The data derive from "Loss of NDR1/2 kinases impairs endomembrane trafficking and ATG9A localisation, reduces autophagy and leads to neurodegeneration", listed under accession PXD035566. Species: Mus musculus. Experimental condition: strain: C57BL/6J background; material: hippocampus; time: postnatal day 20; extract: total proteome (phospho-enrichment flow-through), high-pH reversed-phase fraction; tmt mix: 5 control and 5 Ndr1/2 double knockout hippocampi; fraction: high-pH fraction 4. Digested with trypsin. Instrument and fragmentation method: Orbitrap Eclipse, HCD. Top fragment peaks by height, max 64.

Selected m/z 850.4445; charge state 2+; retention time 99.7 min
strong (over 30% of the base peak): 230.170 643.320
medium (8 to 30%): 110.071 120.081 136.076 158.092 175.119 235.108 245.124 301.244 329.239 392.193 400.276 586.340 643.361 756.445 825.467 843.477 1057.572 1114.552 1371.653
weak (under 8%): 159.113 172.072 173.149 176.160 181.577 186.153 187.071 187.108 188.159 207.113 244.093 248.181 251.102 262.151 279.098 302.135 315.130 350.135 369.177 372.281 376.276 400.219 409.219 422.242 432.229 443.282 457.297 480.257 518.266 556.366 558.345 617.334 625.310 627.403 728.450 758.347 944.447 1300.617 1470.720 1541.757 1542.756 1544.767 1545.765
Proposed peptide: [+229.1629]-VAGEGLSVDYAFSR
Confidence: very high, 99%
Elemental formula: C73[13C]4H119N18[15N]O24 | Theoretical neutral mass: 1698.8780 Da | Precursor mass error: -2.1 ppm | Taxon: Mus musculus | Observed mass: 1698.874 Da | Stretches of unproven order: none
Fragment ions: y1 (175.119), y2 (262.151), y3 (409.219), y4 (480.257), y5 (643.320), y6 (758.347), y8 (944.447), y10 (1114.552), y12 (1300.617), y13 (1371.653), b1 (329.239), b2 (400.276), b3 (457.297), b4 (586.340), b5 (643.361), b6 (756.445), b7 (843.477), b9 (1057.572), y1-NH3 (158.092), y2-NH3 (245.124), y3-NH3 (392.193), y5-H2O (625.310), b7-H2O (825.467), a1 (301.244), a2 (372.281), a4 (558.345), a6 (728.450), internal-SV-CO (159.113), internal-GE (187.071), internal-SV (187.108), internal-YA-CO (207.113), internal-YA (235.108), internal-GEG (244.093), internal-DY-CO (251.102), internal-DY (279.098), internal-SVD (302.135), internal-AGEG (315.130), internal-DYA (350.135), imm. F (120.081), imm. Y (136.076), whole tag (230.170)